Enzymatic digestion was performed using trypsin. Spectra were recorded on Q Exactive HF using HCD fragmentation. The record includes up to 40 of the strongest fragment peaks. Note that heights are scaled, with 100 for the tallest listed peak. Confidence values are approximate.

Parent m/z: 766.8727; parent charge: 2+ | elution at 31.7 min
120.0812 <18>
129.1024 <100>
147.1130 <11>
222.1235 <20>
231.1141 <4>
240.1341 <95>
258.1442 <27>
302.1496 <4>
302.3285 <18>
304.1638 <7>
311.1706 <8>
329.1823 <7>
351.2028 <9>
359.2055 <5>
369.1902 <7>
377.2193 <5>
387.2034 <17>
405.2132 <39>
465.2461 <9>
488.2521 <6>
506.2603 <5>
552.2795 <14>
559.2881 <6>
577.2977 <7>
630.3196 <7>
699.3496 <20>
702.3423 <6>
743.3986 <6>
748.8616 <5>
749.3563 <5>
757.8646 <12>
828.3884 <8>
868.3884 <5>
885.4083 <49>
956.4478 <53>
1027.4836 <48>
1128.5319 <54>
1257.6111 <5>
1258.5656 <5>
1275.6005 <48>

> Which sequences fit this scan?
EKFTAAGEFSNGFK (confident)

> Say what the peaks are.
imm. F at 120.0812, y1-H2O at 129.1024, y1 at 147.1130, b2-H2O at 240.1341, b2 at 258.1442, y3 at 351.2028, a3 at 377.2193, b3-H2O at 387.2034, b3 at 405.2132, y4 at 465.2461, b4-H2O at 488.2521, b4 at 506.2603, y5 at 552.2795, b5-H2O at 559.2881, b5 at 577.2977, b6-H2O at 630.3196, y6 at 699.3496, precursor-H2O++ at 757.8646, y7 at 828.3884, y8-NH3 at 868.3884, y8 at 885.4083, y9 at 956.4478, y10 at 1027.4836, y11 at 1128.5319, y12-NH3 at 1258.5656, y12 at 1275.6005